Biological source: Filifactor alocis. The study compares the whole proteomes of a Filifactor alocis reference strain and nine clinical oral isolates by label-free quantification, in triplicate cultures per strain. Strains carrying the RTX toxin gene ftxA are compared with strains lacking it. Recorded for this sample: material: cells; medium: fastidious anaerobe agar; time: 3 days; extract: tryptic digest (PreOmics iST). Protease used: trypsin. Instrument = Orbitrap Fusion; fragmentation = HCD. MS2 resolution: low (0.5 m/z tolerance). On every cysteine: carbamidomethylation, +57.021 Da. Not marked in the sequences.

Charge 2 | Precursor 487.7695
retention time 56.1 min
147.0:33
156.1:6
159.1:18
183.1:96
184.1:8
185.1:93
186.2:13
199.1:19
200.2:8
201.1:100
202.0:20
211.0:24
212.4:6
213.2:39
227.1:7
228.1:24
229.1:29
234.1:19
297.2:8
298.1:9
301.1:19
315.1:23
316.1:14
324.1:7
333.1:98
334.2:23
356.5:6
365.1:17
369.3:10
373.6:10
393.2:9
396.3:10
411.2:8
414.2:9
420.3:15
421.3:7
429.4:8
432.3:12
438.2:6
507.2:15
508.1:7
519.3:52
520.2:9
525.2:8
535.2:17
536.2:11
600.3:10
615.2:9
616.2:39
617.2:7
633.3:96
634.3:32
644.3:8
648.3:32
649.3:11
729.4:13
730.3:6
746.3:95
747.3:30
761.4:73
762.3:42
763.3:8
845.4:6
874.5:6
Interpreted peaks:
mz,ion
147.0,y1 +K
333.1,y2 +W
432.3,y3 +V
519.3,y4 +S
633.3,y5 +N
746.3,y6 +L
373.6,y6++
845.4,y7 +V
229.1,b2 +EV
315.1,y2-H2O
414.2,y3-H2O
615.2,y5-H2O
211.0,b2-H2O
324.1,b3-H2O
438.2,b4-H2O
525.2,b5-H2O
201.1,a2
159.1,imm W
520.2,y4 isotope
634.3,y5 isotope
747.3,y6 isotope
Top candidate: EVLNSVWK
P(correct): 99%
Alternatives: none in contention
Formula: C45H71N11O13
Mass error: +1.2 ppm
Backbone bonds with an ion: 7 of 7
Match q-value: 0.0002
From protein: UPF0297 protein HMPREF0389_00967 (HMPREF0389_00967, D6GQJ2)
Species: Filifactor alocis
Observed mass: 973.524 Da